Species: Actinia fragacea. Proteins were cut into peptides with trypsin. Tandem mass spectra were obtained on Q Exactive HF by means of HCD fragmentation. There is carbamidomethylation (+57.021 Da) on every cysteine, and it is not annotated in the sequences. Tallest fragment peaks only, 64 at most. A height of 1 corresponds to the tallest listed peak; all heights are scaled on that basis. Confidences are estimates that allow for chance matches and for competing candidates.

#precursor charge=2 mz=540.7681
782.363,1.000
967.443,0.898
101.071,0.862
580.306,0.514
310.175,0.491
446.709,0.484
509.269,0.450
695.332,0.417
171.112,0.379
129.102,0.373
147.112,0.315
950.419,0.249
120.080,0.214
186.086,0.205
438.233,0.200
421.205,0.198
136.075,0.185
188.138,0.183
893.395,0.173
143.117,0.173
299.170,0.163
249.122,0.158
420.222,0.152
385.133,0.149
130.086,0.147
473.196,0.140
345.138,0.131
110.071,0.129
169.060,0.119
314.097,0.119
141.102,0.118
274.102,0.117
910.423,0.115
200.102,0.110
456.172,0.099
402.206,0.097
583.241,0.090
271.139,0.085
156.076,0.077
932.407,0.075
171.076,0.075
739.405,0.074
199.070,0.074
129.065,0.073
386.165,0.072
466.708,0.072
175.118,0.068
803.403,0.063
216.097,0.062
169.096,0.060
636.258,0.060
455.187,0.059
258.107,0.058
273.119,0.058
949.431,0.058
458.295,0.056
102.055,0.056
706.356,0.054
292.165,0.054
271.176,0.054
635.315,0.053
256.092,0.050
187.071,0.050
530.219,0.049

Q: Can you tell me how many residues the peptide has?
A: A total of 10 residues.

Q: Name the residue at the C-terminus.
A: Lysine [K].

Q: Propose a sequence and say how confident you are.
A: LGQSDAAQYK
Certainty: 99%

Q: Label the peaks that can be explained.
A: 147.112 -> y1; 310.175 -> y2; 438.233 -> y3; 509.269 -> y4; 580.306 -> y5; 695.332 -> y6; 782.363 -> y7; 910.423 -> y8; 967.443 -> y9; 171.112 -> b2; 299.170 -> b3; 129.102 -> y1-H2O; 130.086 -> y1-NH3; 292.165 -> y2-H2O; 420.222 -> y3-H2O; 421.205 -> y3-NH3; 893.395 -> y8-NH3; 446.709 -> y8-H2O²⁺; 949.431 -> y9-H2O; 950.419 -> y9-NH3; 143.117 -> a2; 271.176 -> a3; 186.086 -> int GQ; 187.071 -> int DA; 200.102 -> int AQ; 216.097 -> int QS; 256.092 -> int SDA-H2O; 258.107 -> int DAA; 271.139 -> int AAQ; 273.119 -> int GQS; 274.102 -> int SDA; 345.138 -> int SDAA; 386.165 -> int DAAQ; 101.071 -> imm(Q); 136.075 -> imm(Y)

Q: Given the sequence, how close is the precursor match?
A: Against the calculated m/z of 540.7696, the error is -2.9 ppm.

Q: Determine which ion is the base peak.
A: At m/z 782.363: y7, corresponding to the last 7 residues (SDAAQYK), charge 1+.

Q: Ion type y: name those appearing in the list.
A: y1, y2, y3, y4, y5, y6, y7, y8 and y9.

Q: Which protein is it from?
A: Fasciclin-2-like isoform X1 (LOC116302270, A0A6P8ILU3, Actinia tenebrosa), residues 281 to 290.